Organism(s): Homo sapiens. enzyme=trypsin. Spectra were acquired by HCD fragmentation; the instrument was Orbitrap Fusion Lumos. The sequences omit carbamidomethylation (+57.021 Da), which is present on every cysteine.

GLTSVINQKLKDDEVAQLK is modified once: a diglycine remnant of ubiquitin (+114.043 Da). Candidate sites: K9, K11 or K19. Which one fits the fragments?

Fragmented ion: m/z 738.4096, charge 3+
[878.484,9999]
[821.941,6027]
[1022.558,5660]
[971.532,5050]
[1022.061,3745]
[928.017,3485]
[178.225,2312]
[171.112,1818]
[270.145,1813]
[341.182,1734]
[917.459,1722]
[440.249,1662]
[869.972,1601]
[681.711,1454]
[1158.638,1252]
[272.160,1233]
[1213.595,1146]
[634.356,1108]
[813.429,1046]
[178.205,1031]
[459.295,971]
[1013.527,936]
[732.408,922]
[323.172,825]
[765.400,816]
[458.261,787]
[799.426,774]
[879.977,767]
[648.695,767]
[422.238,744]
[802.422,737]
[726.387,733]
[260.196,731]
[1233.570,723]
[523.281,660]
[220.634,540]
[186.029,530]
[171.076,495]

Judged by y9(2+) at 523.281 and y10 at 1158.638, the fit is to K9 and not to K11. K9 accounts for y4 at 459.295, y8 at 917.459 and y10 at 1158.638, which K19 cannot do. The modified residue is K9: GLTSVINQK[GG]LKDDEVAQLK.

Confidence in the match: 95%
What each peak is: y14(2+) at 878.484; y13(2+) at 821.941; y17(2+)+i at 1022.558; y16(2+) at 971.532; y17(2+) at 1022.061; y15(2+) at 928.017; b2 at 171.112; b4-H2O at 341.182; y8 at 917.459; b5-H2O at 440.249; y14-NH3(2+) at 869.972; y17(3+) at 681.711; y10 at 1158.638; b3 at 272.160; y13-NH3(2+) at 813.429; y4 at 459.295; parent-H2O(3+) at 732.408; b5 at 458.261; y7 at 802.422; y2 at 260.196; y9(2+) at 523.281